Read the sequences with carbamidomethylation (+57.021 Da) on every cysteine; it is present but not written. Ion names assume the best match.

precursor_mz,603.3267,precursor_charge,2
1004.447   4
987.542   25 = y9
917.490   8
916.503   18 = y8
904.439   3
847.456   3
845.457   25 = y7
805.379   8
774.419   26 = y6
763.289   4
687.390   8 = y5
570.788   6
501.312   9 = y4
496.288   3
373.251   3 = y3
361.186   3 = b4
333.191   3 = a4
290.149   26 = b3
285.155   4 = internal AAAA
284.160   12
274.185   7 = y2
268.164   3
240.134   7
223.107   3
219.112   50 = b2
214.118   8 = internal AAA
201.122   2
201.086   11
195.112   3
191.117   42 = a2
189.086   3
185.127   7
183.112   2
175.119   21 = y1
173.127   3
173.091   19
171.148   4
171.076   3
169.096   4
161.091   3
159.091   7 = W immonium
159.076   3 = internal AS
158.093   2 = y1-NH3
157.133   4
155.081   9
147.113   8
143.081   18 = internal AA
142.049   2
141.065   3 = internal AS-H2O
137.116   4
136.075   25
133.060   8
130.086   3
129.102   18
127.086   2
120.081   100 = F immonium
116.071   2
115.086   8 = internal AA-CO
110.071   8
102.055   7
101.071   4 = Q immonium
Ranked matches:
- FAAAASWQVVR | 99%
PTMs: none | Calculated monoisotopic mass: 1204.6353 Da | Bonds covered: 9 of 10 | Organism: Homo sapiens | Order not shown by the fragments: F1-A2

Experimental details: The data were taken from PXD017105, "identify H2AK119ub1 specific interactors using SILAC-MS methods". The biological source of the sample is Homo sapiens. The proteins had been digested by trypsin. These are HCD spectra acquired on Q Exactive.